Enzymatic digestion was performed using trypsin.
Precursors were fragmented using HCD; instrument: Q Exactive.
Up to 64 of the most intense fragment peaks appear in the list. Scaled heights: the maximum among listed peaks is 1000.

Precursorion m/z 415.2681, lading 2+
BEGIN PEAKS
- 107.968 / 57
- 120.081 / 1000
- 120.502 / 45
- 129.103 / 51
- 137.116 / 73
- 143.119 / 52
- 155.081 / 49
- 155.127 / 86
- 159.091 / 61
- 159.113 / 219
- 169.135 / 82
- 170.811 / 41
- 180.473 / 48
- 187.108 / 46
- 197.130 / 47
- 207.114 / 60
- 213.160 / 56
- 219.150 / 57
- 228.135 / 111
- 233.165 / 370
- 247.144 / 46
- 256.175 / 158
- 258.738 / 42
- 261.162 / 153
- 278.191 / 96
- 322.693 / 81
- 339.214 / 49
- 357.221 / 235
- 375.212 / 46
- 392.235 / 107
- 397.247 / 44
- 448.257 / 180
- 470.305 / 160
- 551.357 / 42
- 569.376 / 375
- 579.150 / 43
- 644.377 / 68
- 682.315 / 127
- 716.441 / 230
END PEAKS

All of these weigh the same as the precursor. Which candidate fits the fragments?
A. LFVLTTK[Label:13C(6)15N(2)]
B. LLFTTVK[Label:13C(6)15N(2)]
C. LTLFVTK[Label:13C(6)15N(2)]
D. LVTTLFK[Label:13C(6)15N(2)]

Best fit: A

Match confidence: confident
Fragment matches: 155.13 is y1, 256.18 is y2, 357.22 is y3, 470.31 is y4, 569.38 is y5, 716.44 is y6, 261.16 is b2, 137.12 is y1-H2O, 339.21 is y3-H2O, 551.36 is y5-H2O, 233.17 is a2, 213.16 is VL internal, 219.15 is FV-CO internal, 247.14 is FV internal, 120.08 is Imm-F